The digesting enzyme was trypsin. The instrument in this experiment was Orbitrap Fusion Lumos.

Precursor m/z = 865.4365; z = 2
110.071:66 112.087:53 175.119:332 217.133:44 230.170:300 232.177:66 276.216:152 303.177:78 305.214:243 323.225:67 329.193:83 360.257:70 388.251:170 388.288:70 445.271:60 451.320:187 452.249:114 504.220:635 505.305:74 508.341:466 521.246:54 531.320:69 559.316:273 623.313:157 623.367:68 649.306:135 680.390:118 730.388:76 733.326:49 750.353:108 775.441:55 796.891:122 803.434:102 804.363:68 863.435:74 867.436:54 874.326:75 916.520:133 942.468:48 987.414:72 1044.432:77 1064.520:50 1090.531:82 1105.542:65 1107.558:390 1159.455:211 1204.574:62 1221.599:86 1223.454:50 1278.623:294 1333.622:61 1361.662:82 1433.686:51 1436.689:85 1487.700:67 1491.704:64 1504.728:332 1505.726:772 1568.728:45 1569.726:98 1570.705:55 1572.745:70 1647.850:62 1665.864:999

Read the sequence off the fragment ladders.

A neutral mass of 1728.858 Da follows from the precursor at m/z 865.4365 with charge 2+.

Series: y; read from: C-terminus; start: water plus a proton (19.018):
y1 175.119: +156.101 = R
y2 303.177: +128.058 = Q
y 521.246: +218.069 = a gap that may be A + M(+15.99), or M + S (this step gives no order)
y 649.306: +128.060 = Q
y 750.353: +101.047 = T
y 863.435: +113.082 = L/I
y 1107.558: +244.123 = a gap that may be F + P, or L/I + M (this step gives no order)
y 1221.599: +114.041 = N
y 1278.623: +57.024 = G
The whole peptide (MH+) lies 451.24 above the last y ion, matching M(+15.99) with the terminal +304.21

b series, read from the N-terminus, beginning at a proton (1.007):
b1 452.249: +451.242 = M(+15.99) with the terminal +304.21
b3 623.313: +171.064 = a gap that may be G + N (this step gives no order)
b5 867.436: +244.123 = a gap that may be F + P, or L/I + M (this step gives no order)

That gives (+304.21)-M(+15.99)GN[244.123 Da]LTQ[218.069 Da]QR; these steps do not settle the rest. Read L as L or I.

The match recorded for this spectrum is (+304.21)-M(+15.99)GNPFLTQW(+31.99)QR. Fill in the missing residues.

244.123 Da is PF, whose residues add up to 244.121.
218.069 Da is W(+31.99), whose residues add up to 218.069.
Whole peptide: calculated 1728.858 Da, measured 1728.858.

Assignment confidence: probable, 90%
Fragment ions: 175.119 -> y1 | 303.177 -> y2 | 521.246 -> y3 | 649.306 -> y4 | 750.353 -> y5 | 863.435 -> y6 | 1107.558 -> y8 | 1221.599 -> y9 | 1278.623 -> y10 | 452.249 -> b1 | 623.313 -> b3 | 867.436 -> b5 | 504.220 -> y3-NH3 | 733.326 -> y5-NH3 | 1090.531 -> y8-NH3 | 1204.574 -> y9-NH3 | 445.271 -> b2-CH4SO | 559.316 -> b3-CH4SO | 803.434 -> b5-CH4SO | 916.520 -> b6-CH4SO | 112.087 -> imm R-NH3 | 305.214 -> cleaved tag